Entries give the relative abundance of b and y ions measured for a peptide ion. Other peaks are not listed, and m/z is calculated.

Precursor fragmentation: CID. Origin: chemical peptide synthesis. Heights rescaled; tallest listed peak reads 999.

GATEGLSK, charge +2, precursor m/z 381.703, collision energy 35
129.066   460 b(2)
147.113   999 y(1)
230.114   70 b(3)
234.145   100 y(2)
317.674   529 y(6)++
347.229   50 y(3)
353.193   350 y(7)++
359.156   140 b(4)
404.250   230 y(4)
416.178   20 b(5)
529.262   90 b(6)
533.293   250 y(5)
616.294   90 b(7)
634.341   969 y(6)
705.378   20 y(7)

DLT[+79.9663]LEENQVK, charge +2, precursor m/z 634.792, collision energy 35
229.118   110 b(2)
246.181   50 y(2)
373.688   40 y(6)++
374.240   50 y(3)
410.132   170 b(3)
430.230   80 y(7)++
488.283   160 y(4)
520.737   80 y(8)++
523.216   110 b(4)
577.279   460 y(9)++
617.325   999 y(5)
652.259   120 b(5)
746.368   809 y(6)
781.302   50 b(6)
859.452   240 y(7)
895.344   40 b(7)
1023.403   60 b(8)
1040.466   260 y(8)
1122.471   70 b(9)

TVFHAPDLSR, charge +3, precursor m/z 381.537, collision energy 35
201.123   100 b(2)
294.161   30 y(5)++
375.235   20 y(3)
471.743   999 y(8)++
521.277   40 y(9)++
587.315   20 y(5)
658.352   20 y(6)

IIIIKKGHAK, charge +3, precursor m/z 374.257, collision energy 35
227.175   80 b(2)
334.714   20 y(6)++
355.209   20 y(3)
383.781   10 b(7)++
391.256   40 y(7)++
447.798   999 y(8)++
504.340   190 y(9)++
540.325   10 y(5)
668.420   20 y(6)

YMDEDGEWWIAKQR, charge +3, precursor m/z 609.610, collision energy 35
295.111   40 b(2)
410.138   20 b(3)
494.280   20 y(7)++
539.181   20 b(4)
587.312   60 y(9)++
644.825   60 y(10)++
709.347   70 y(11)++
766.860   999 y(12)++
832.380   150 y(13)++